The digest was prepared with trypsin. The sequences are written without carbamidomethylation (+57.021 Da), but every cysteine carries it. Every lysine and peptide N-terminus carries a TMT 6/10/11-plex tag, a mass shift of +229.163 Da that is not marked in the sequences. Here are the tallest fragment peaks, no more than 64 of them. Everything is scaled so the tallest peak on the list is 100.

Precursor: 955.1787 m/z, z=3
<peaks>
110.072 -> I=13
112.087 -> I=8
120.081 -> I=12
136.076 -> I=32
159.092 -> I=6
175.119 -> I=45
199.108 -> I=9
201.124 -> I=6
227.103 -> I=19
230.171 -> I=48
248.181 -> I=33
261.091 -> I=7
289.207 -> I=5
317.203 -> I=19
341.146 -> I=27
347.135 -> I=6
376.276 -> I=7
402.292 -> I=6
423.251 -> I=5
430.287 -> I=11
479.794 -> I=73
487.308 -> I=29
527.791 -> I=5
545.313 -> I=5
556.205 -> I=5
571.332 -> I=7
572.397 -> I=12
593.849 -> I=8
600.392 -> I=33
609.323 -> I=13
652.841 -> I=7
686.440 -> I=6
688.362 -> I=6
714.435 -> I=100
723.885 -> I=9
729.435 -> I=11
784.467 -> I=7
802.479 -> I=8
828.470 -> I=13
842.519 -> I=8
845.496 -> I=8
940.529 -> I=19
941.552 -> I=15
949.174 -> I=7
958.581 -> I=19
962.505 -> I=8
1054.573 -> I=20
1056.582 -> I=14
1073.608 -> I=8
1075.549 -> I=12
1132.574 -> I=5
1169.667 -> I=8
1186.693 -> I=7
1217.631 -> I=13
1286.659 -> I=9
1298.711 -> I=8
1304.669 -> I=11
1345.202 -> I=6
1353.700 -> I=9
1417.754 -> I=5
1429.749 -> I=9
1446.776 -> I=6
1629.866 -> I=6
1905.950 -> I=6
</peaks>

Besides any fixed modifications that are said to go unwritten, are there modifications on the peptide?
Nope.

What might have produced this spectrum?
SLGINPENYSLMEIDLGSLASVRR [99%]

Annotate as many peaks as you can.
714.435 b5, 479.794 y9++, 230.171 tag ion, 175.119 y1, 600.392 b4, 136.076 immonium Y, 487.308 b3, 341.146 NPE internal, 1054.573 b8, 940.529 b7, 227.103 PE internal, 958.581 y9, 317.203 b1, 941.552 y9-NH3, 1056.582 y10-NH3, 828.470 y8-NH3, 1217.631 b9, 572.397 a4, 1075.549 y19++, 430.287 b2, 1304.669 b10, 1286.659 b10-H2O, 199.108 PE-CO internal, 1429.749 y13-NH3, 723.885 y13++, 1169.667 y11-NH3, 845.496 y8, 962.505 y17++, 1298.711 y12-NH3, 112.087 immonium R-NH3, 1073.608 y10, 593.849 y11++, 949.174 precursor-H2O+++, 1186.693 y11, 571.332 y5-NH3, 261.091 ME internal, 686.440 a5, 402.292 a2, 1629.866 y15-NH3, 1446.776 y13, 1905.950 b15, 1345.202 b23++, 201.124 SL internal, 423.251 y8++, 289.207 a1, 1417.754 b11, 1132.574 y20++

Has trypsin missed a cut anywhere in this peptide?
1 skipped, after R23.